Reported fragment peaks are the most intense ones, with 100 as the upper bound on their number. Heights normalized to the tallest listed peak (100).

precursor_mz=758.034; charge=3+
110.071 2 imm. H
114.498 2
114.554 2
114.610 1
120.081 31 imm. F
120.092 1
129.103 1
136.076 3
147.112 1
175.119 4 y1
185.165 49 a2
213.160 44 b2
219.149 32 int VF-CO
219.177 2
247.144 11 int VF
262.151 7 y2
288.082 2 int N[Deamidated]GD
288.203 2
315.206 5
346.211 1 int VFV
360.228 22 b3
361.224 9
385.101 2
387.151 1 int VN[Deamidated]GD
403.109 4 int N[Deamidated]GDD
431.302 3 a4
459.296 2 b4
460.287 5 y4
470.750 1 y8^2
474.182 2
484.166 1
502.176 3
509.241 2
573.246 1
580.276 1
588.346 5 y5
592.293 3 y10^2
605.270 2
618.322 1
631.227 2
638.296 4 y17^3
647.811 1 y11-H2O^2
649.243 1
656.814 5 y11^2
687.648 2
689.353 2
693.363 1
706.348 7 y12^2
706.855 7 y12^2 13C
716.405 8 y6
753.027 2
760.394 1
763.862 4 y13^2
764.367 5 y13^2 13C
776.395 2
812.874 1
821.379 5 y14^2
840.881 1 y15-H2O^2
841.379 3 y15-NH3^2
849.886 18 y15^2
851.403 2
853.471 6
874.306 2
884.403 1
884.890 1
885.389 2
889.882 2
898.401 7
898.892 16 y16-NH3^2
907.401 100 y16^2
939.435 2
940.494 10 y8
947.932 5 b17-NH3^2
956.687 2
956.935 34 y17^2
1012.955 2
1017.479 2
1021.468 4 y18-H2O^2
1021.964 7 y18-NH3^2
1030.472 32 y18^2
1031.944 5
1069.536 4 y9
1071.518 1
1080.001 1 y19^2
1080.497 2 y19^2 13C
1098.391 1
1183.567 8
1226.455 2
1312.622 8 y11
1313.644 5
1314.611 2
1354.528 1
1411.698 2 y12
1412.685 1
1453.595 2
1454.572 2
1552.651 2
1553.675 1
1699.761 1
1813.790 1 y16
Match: LVFVN[Deamidated]GDDVENESHQQVVSR [0.99]
Modified residues: deamidation on N5
Formula: C96H150N28O36
Calculated monoisotopic mass: 2271.0768 Da
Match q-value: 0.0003

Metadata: The sample derives from Scophthalmus maximus. Sample conditions: material: liver lipid droplets; time: 48 hours post-injection; treatment: PBS injection (control). The protein sample was treated with trypsin for digestion. Acquisition: HCD on Q Exactive HF.